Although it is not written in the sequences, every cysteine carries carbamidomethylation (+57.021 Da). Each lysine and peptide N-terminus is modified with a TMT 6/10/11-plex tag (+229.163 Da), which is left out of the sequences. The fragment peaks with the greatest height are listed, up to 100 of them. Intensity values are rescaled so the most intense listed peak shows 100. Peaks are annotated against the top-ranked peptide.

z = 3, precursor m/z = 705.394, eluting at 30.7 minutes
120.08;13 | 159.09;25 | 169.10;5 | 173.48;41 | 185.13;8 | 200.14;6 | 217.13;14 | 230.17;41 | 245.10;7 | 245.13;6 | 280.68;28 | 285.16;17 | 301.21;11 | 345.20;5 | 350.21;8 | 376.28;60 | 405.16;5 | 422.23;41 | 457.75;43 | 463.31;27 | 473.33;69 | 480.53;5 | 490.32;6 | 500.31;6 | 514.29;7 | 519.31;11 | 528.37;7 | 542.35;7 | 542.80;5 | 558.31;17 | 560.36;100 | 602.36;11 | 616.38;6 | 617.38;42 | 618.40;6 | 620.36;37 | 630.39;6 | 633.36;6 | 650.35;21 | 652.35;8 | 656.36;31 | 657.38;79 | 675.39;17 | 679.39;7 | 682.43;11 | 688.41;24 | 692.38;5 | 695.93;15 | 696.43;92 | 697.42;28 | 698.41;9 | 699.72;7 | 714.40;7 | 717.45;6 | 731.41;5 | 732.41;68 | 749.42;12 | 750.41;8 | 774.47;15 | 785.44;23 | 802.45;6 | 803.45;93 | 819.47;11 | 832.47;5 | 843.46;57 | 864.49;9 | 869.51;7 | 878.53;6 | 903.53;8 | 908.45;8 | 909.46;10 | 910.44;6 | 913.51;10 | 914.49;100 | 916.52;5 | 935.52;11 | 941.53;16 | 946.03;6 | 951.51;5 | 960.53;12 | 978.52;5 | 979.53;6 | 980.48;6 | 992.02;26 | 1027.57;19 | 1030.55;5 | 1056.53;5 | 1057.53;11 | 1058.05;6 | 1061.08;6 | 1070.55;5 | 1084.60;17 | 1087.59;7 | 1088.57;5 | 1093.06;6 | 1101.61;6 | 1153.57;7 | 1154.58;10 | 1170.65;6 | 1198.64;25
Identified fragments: y3 (560.36), b6 (914.49), y6 (803.45), b4 (657.38), y2 (473.33), y5 (732.41), y1 (376.28), b5 (843.46), tag ion (230.17), y3^2+ (280.68), b9 (1198.64), immonium W (159.09), y6-H2O (785.44), b7 (1027.57), b3 (558.31), b8 (1084.60), y4 (675.39), LGN internal (285.16), AL internal (185.13), y9 (1087.59), y5-H2O (714.40), y3-H2O (542.35), precursor-NH3^3+ (699.72), a9 (1170.65)
Plausible peptides: {"EQAVWALGNIAGDSPK": "confident"}
Modifications: only the fixed ones | Elemental formula: C89[13C]8H154N22[15N]2O28 | Monoisotopic mass: 2113.1573 Da | Protein's organism: Chlamydomonas reinhardtii

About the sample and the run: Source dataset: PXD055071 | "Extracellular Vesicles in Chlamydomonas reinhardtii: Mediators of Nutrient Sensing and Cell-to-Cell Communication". Origin (species): Chlamydomonas reinhardtii. The sample: material: extracellular vesicles from culture medium. The peptides come from proteins digested with trypsin. The fragmentation method was HCD, and the measurements were made on Orbitrap Fusion.